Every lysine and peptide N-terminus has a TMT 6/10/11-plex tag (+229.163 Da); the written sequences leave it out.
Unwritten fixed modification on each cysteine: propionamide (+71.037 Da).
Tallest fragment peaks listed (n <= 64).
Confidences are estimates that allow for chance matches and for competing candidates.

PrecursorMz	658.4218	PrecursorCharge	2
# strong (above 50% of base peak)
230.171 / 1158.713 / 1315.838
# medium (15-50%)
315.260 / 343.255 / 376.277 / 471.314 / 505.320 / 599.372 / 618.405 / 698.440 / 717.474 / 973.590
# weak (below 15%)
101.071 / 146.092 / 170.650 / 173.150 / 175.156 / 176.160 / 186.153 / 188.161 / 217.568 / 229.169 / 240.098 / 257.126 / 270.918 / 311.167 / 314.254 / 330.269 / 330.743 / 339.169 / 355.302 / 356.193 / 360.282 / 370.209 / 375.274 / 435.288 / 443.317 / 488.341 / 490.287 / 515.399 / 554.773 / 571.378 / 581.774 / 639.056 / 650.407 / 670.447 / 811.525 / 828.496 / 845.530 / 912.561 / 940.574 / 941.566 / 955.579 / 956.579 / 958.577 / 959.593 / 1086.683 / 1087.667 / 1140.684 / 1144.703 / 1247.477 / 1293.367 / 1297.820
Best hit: LQQVLEK - 0.99
Mods: only the fixed ones
Molecular formula: C54[13C]8H108N12[15N]2O16
Monoisotopic mass: 1314.8277 Da
Error: +1.0 ppm
Bond coverage: 6 of 6
Source protein: Saccharopine dehydrogenase-like oxidoreductase (Sccpdh, Q8R127)
Species: Mus musculus
Measured neutral mass: 1314.829 Da
Order not fixed by the main ion series: none
Fragment assignments: y1 (376.28), y2 (505.32), y3 (618.41), y4 (717.47), y5 (845.53), y6 (973.59), b1 (343.26), b2 (471.31), b3 (599.37), b4 (698.44), b5 (811.53), b6 (940.57), y6-H2O (955.58), a1 (315.26), a2 (443.32), a3 (571.38), a4 (670.45), p (1315.84), internal QQ (257.13), internal QQV (356.19), imm. Q (101.07), whole tag (230.17)

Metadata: Organism of origin: Mus musculus. Sample conditions: material: brain myelin; mixed conditions: wild type and FA2H knockout at 6, 13 and 17 months. Cleavage enzyme: trypsin. Data acquired on LTQ Orbitrap Velos. The software merged each recognised isotope cluster into one peak at charge 1.